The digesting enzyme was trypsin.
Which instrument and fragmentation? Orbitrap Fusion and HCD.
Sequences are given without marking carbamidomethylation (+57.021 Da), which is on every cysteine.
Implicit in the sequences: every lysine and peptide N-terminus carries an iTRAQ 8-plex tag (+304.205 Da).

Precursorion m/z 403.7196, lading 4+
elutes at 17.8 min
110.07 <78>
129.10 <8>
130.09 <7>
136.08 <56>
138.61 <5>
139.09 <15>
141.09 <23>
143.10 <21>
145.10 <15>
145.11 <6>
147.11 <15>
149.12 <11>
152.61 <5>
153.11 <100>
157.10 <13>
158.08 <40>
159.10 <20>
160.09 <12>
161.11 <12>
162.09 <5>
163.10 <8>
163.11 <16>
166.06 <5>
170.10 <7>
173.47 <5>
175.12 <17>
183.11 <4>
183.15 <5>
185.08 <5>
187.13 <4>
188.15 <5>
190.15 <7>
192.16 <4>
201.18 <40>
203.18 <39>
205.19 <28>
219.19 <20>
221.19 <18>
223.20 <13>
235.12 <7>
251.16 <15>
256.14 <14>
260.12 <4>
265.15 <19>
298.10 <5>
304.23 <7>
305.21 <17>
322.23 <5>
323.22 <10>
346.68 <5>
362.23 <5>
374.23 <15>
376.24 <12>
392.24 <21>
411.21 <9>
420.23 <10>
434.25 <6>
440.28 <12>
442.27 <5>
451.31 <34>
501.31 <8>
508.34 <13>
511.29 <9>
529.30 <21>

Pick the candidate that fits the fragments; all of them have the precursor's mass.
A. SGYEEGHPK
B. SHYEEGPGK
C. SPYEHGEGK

B. A count of matched b and y ions gives 2 for A, 7 for B and 3 for C.

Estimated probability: 99%
Assignments: 110.07 [imm. H], 136.08 [imm. Y], 451.31 [y1], 392.24 [b1], 529.30 [b2], 265.15 [b2²⁺], 256.14 [b2-H2O²⁺], 508.34 [y2], 511.29 [b2-H2O], 411.21 [b4²⁺], 501.31 [a2], 346.68 [b3²⁺]